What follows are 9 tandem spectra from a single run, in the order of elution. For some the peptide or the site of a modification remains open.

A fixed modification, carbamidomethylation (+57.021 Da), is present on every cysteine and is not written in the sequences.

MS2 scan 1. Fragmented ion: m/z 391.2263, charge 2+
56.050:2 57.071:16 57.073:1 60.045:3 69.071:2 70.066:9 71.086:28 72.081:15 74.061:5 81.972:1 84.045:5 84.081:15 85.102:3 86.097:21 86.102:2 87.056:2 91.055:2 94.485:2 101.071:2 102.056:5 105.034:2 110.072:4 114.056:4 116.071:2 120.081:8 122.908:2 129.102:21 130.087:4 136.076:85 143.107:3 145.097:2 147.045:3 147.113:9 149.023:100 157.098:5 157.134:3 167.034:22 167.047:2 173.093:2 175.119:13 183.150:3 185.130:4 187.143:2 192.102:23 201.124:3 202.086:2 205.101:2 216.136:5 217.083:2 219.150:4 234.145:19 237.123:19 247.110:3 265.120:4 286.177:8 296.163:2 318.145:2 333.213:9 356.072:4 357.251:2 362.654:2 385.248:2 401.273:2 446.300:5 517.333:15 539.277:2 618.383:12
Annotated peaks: 147.113 is y(1) +K | 234.145 is y(2) +S | 333.213 is y(3) +V | 446.300 is y(4) +L | 517.333 is y(5) +A | 618.383 is y(6) +T | 265.120 is b(2) +YT | 129.102 is y(1)-H2O | 130.087 is y(1)-NH3 | 216.136 is y(2)-H2O | 247.110 is b(2)-H2O | 318.145 is b(3)-H2O | 237.123 is a(2) | 286.177 is TAL internal | 60.045 is imm(S) | 72.081 is imm(V) | 74.061 is imm(T) | 84.081 is imm(K-NH3) | 86.097 is imm(L/I) | 136.076 is imm(Y)
Leading candidate: YTALVSK - near certain, 98%
Modifications: none
Chemical formula: C36H60N8O11
Cleavages seen: 6 of 6

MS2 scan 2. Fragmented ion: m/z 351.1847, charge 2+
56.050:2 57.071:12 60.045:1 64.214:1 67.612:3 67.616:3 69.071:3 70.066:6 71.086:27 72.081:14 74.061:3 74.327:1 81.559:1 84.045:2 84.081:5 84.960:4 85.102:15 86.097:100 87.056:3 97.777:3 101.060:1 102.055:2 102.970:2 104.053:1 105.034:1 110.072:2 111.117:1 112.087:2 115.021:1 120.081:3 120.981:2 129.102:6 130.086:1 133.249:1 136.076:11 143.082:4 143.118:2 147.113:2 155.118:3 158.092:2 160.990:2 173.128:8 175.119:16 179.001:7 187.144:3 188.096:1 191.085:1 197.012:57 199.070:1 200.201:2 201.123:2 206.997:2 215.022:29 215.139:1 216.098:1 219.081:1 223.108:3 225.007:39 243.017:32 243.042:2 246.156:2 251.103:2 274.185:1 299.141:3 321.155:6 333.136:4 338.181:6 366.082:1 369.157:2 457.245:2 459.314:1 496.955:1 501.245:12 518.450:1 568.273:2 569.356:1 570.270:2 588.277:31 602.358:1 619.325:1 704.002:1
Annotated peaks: none made
Leading candidate: unidentified

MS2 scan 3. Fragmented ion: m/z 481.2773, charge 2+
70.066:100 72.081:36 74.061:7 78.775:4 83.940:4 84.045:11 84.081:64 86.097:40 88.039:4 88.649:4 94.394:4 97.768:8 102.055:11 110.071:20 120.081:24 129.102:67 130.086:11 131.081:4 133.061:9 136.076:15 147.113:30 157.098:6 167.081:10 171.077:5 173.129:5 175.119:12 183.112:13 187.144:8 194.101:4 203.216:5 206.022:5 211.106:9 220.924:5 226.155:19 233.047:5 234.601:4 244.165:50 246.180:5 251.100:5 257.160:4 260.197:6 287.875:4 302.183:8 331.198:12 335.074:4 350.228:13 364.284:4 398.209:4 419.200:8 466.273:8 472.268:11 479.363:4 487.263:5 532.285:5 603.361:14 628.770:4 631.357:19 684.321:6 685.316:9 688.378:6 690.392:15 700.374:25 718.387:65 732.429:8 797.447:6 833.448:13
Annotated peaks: 147.113 is y(1) +K | 244.165 is y(2) +P | 331.198 is y(3) +S | 350.228 is y(6)^2 +RLV | 419.200 is b(3) +FDR | 532.285 is b(4) +L | 631.357 is b(5) +V | 718.387 is b(6) +S | 129.102 is y(1)-H2O | 130.086 is y(1)-NH3 | 226.155 is y(2)-H2O | 797.447 is y(7)-NH3 | 700.374 is b(6)-H2O | 603.361 is a(5) | 690.392 is a(6) | 472.268 is p-H2O^2 | 70.066 is imm(P) | 72.081 is imm(V) | 84.081 is imm(K-NH3) | 86.097 is imm(L/I) | 88.039 is imm(D) | 120.081 is imm(F)
Leading candidate: FDRLVSPK - very likely, 90%
Modifications: none
Chemical formula: C44H72N12O12
Cleavages seen: 6 of 7

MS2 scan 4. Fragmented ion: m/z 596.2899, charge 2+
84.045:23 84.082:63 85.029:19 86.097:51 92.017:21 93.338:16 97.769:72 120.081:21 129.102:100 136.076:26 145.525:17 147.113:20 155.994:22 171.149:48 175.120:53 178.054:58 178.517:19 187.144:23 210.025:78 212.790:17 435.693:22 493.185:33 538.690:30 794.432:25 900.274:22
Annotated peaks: none made
Leading candidate: not identified

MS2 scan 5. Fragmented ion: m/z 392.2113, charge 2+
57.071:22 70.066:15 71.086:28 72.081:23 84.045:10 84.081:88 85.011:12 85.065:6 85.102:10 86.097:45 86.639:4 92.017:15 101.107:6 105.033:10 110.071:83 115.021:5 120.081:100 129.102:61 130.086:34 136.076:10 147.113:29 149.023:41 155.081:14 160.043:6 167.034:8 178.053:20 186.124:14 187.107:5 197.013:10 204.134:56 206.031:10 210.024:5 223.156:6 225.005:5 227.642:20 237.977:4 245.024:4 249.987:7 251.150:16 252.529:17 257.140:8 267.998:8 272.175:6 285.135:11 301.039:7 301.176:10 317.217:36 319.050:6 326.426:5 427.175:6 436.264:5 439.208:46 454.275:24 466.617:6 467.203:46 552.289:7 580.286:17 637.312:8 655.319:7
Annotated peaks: none made
Leading candidate: unidentified

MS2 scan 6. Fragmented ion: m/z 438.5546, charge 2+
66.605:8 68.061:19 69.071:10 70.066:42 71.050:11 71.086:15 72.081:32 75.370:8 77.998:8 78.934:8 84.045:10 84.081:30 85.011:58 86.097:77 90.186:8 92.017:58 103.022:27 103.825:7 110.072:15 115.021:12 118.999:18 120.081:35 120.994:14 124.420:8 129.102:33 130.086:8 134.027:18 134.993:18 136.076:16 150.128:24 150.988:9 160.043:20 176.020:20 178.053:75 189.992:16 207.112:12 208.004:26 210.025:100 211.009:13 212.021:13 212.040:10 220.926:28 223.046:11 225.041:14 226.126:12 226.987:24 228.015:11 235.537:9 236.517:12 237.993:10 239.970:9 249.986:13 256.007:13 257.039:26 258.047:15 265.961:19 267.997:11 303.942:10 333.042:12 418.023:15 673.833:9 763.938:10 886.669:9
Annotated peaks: none made
Leading candidate: no reliable match

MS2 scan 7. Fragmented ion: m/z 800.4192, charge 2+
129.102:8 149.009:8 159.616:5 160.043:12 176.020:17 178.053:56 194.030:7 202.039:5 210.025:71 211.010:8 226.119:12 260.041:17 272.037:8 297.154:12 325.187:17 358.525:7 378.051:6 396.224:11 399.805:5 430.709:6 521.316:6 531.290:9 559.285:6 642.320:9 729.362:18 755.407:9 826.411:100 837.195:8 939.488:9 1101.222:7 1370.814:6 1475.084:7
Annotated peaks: none made
Leading candidate: no peptide assigned

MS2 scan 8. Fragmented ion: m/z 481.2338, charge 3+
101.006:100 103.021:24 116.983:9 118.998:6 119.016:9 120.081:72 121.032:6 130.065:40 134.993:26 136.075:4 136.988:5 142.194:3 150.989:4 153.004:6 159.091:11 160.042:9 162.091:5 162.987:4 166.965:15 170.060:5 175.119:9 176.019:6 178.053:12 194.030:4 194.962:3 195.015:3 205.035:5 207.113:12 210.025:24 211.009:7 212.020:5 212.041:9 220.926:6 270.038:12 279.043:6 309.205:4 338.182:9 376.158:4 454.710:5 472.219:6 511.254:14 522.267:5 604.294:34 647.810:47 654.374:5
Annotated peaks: 175.119 is y(1) +R | 522.267 is y(4) +EFA | 454.710 is y(7)^2 +RDD | 511.254 is y(8)^2 +L | 604.294 is y(9)^2 +W | 647.810 is y(10)^2 +S | 207.113 is a(2) | 120.081 is imm(F) | 159.091 is imm(W)
Leading candidate: FSWLRDDEFAR - very likely, 95%
Modifications: none
Chemical formula: C66H92N18O19
Cleavages seen: 6 of 10

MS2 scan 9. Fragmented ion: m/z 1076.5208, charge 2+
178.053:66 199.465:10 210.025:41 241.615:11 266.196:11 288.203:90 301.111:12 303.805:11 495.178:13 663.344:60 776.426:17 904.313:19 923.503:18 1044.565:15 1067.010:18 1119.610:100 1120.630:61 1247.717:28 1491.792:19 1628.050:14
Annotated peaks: none made
Leading candidate: no reliable match

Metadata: The sample comes from Arabidopsis thaliana. Conditions of this sample: material: flowers, immunoprecipitated. Enzyme used for proteolysis: trypsin. MS used: Q Exactive.